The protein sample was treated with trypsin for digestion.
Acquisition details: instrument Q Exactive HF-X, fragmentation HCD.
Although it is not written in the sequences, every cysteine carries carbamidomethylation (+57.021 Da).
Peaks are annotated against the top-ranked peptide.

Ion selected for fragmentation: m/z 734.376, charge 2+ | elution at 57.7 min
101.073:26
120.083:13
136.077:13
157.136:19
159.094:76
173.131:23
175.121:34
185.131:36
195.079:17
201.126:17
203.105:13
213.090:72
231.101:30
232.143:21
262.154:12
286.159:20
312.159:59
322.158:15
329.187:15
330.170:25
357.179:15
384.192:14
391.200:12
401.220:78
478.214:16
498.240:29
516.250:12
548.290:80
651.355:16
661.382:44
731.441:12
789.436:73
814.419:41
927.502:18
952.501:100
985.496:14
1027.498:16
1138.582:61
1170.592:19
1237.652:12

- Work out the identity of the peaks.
  175.121 [y1+], 401.220 [y3+], 548.290 [y4+], 661.382 [y5+], 789.436 [y6+], 952.501 [y7+], 1138.582 [y8+], 1237.652 [y9+], 231.101 [b2+], 330.170 [b3+], 516.250 [b4+], 384.192 [y3-NH3+], 213.090 [b2-H2O+], 312.159 [b3-H2O+], 498.240 [b4-H2O+], 203.105 [a2+], 173.131 [internal TV-CO], 201.126 [internal TV], 286.159 [internal VW], 478.214 [internal WYQ], 101.073 [Imm-Q], 120.083 [Imm-F], 136.077 [Imm-Y], 159.094 [Imm-W]

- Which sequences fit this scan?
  {"ETVWYQIFPER": "almost certain, 99%"}
Looks chimeric with: IALDQIYFIESR/2 at m/z 734.41, with 185.131 [b2+], 262.154 [y2+], 391.200 [y3+], 651.355 [y5+], 814.419 [y6+], 927.502 [y7+], 1170.592 [y9+]